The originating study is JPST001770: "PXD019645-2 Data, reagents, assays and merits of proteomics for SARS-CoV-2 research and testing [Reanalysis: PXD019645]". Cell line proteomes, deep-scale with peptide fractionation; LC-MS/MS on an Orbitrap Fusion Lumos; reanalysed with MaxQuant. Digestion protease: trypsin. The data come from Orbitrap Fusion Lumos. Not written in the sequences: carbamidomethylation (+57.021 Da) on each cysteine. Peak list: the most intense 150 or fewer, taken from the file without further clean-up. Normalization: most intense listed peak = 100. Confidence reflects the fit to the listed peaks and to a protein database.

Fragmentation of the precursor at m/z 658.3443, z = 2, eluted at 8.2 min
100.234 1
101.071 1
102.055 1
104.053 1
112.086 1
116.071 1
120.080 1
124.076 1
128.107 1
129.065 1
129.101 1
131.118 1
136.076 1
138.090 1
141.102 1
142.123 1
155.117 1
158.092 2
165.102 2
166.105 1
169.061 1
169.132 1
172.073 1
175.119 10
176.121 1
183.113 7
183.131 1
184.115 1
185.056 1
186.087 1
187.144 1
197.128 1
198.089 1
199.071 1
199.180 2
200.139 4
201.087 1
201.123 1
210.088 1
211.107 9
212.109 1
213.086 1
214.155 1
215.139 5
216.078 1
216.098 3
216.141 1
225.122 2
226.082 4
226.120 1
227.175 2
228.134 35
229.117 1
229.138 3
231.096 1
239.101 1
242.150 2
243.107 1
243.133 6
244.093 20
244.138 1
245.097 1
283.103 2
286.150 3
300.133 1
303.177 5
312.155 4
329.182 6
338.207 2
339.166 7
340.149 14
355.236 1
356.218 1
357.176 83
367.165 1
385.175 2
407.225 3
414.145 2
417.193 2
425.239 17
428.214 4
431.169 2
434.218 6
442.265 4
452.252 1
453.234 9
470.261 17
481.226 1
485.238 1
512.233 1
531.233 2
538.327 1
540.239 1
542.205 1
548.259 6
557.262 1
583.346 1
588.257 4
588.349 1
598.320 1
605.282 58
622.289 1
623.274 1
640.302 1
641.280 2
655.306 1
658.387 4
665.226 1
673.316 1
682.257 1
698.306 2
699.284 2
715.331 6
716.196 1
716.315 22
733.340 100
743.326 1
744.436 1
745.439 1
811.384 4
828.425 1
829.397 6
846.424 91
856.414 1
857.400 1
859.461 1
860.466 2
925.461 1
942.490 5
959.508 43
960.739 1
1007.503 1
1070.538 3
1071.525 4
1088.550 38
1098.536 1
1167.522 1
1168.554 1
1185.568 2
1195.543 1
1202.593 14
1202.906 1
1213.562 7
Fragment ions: 175.119 y1+ | 303.177 y2+ | 434.218 y3+ | 548.259 y4+ | 605.282 y5+ | 733.340 y6+ | 846.424 y7+ | 959.508 y8+ | 1088.550 y9+ | 1202.593 y10+ | 228.134 b2+ | 357.176 b3+ | 470.261 b4+ | 583.346 b5+ | 158.092 y1-NH3+ | 286.150 y2-NH3+ | 417.193 y3-NH3+ | 531.233 y4-NH3+ | 588.257 y5-NH3+ | 716.315 y6-NH3+ | 829.397 y7-NH3+ | 942.490 y8-NH3+ | 1070.538 y9-H2O+ | 1071.525 y9-NH3+ | 1185.568 y10-NH3+ | 211.107 b2-NH3+ | 339.166 b3-H2O+ | 340.149 b3-NH3+ | 452.252 b4-H2O+ | 453.234 b4-NH3+ | 200.139 a2+ | 329.182 a3+ | 442.265 a4+ | 172.073 internal GN | 186.087 internal QG | 199.180 internal LI-CO | 214.155 internal IQ-CO | 215.139 internal EL-CO | 216.098 internal NE-CO | 225.122 internal EL-H2O | 226.082 internal NE-H2O | 227.175 internal LI | 242.150 internal IQ | 243.133 internal EL | 244.093 internal NE | 300.133 internal QGN | 338.207 internal ELI-H2O | 355.236 internal LIQ | 356.218 internal ELI | 431.169 internal QGNM | 101.071 immonium Q | 102.055 immonium E | 104.053 immonium M | 112.086 immonium R-NH3 | 176.121 y1+ isotope | 212.109 b2-NH3+ isotope | 216.141 internal EL-CO isotope | 229.138 b2+ isotope | 244.138 internal EL isotope | 245.097 internal NE isotope
Best candidate: INELIQGNMQR
ID confidence: 99%
Next best: none close
Modified residues: none
Elemental formula: C54H94N18O18S
Theoretical neutral mass: 1314.6714 Da
Precursor error: +2.0 ppm
Precursor neutral mass: 1314.674 Da